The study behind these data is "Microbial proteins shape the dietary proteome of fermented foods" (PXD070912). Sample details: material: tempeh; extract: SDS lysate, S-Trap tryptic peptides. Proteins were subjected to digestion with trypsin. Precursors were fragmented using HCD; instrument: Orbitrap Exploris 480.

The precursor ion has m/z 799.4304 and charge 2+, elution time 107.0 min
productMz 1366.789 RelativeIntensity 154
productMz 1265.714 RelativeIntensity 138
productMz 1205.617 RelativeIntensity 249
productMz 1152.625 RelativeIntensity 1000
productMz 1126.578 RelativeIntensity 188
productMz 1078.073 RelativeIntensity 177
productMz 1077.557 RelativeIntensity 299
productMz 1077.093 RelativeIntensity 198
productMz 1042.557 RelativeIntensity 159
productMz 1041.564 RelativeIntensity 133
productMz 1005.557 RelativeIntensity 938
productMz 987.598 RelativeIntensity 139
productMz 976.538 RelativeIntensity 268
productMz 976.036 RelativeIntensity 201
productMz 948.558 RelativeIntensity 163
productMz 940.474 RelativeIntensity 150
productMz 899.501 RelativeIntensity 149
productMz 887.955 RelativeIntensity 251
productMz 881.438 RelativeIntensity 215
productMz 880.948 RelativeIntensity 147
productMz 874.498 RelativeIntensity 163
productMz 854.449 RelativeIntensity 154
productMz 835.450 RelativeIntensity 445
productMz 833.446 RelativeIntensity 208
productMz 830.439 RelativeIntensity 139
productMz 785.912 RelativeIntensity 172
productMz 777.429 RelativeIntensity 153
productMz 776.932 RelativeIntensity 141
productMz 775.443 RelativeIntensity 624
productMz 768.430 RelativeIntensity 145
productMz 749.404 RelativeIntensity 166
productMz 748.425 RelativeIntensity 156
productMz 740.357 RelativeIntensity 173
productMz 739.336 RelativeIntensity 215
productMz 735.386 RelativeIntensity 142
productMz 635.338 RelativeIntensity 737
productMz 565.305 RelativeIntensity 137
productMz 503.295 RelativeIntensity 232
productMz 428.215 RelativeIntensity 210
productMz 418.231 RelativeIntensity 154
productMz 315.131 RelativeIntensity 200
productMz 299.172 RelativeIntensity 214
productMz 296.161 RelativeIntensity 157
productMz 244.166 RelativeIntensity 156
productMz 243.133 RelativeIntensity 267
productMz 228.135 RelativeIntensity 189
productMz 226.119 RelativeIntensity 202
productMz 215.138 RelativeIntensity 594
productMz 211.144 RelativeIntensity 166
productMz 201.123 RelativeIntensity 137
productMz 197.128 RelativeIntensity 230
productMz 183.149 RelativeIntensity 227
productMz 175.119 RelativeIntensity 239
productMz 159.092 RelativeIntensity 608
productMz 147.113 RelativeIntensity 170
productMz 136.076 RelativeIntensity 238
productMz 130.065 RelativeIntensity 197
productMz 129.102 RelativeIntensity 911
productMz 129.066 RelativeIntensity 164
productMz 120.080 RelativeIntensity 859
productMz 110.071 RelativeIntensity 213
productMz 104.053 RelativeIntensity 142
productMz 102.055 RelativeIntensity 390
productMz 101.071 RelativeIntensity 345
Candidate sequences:
#1 ASSSLFGLSLPDYLK (99%)
Modifications: none | Molecular formula: C74H116N16O23 | Precursor error: +4.0 ppm | Explained intensity: 37% | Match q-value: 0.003 | Observed mass: 1596.846 Da
Fragment ions:
immonium F 120.080
y1-H2O 129.102
immonium Y 136.076
y1 147.113
b4-H2O 315.131
y7²⁺ 418.231
b5-H2O 428.215
y5 635.338
y6 748.425
y7 835.450
y9 1005.557
b11-H2O 1042.557
y10 1152.625
y11 1265.714